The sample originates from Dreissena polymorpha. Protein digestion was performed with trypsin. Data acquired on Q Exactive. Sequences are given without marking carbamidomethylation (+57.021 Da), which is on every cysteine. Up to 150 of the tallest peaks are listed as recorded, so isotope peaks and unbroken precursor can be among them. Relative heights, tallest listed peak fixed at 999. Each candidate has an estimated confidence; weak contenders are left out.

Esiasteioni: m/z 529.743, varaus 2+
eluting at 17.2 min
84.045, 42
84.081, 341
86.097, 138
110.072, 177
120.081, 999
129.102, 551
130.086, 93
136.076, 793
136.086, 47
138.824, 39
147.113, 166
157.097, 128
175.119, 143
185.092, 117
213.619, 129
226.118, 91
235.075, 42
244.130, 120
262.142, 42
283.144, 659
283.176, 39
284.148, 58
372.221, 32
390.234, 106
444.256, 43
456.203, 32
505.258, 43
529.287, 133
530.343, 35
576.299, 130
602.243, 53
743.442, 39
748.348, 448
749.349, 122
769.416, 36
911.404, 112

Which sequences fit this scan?
FYGDADKDK
Confidence: secure
Runners-up: none

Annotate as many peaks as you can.
84.081 immonium K-NH3, 120.081 immonium F, 129.102 y1-H2O, 130.086 y1-NH3, 136.076 immonium Y, 147.113 y1, 244.130 y2-H2O, 262.142 y2, 283.144 a2, 284.148 a2 M+1, 372.221 y3-H2O, 390.234 y3, 456.203 y8++, 505.258 y4, 576.299 y5, 748.348 y7, 749.349 y7 M+1, 911.404 y8

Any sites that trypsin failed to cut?
1, located after K7.